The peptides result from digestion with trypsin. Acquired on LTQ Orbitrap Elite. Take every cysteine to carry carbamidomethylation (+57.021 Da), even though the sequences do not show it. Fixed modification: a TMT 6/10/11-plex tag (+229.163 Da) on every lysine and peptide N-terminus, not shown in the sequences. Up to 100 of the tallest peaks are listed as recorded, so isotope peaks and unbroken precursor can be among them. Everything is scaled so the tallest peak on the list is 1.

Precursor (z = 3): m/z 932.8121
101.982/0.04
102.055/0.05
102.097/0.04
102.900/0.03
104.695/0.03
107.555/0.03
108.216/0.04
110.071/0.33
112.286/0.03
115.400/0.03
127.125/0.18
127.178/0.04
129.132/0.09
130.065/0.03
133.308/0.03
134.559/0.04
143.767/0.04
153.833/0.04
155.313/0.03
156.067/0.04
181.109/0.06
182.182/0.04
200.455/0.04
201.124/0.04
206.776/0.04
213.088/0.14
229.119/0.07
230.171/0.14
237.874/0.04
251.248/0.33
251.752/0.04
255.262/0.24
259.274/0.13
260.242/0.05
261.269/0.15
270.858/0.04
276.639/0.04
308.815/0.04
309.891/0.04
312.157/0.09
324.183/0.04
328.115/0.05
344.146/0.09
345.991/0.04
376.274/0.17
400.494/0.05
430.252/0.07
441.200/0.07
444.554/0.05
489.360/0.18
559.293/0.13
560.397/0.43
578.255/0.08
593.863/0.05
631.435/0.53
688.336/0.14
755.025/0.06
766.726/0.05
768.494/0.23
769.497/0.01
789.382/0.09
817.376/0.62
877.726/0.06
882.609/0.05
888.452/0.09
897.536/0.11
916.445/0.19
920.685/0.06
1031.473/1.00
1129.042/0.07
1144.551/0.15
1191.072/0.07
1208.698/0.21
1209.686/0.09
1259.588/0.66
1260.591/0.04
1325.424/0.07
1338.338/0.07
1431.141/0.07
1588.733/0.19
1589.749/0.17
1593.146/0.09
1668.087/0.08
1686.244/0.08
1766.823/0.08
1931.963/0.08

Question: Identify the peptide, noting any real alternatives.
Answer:
  AEEEEVDIDLTDPDVEHAAIK (99%)

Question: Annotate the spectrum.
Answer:
- b7, 1031.473
- b9, 1259.588
- b5, 817.376
- y4, 631.435
- y3, 560.397
- H immonium, 110.071
- y5, 768.494
- b6, 916.445
- b12, 1588.733
- tag reporter, 127.125
- y2, 489.360
- b12 13C, 1589.749
- y1, 376.274
- b8, 1144.551
- b4, 688.336
- DP internal, 213.088
- whole tag, 230.171
- b3, 559.293
- y6, 897.536
- a6, 888.452
- tag reporter, 129.132
- a5, 789.382
- EVD internal, 344.146
- PDV internal, 312.157
- PDVEH internal, 578.255
- EV internal, 229.119
- b2, 430.252
- PDVE internal, 441.200
- DPD internal, 328.115
- E immonium, 102.055
- EV-CO internal, 201.124
- b9 13C, 1260.591
- y5 13C, 769.497

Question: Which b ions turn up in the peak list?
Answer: b2, b3, b4, b5, b6, b7, b8, b9 and b12.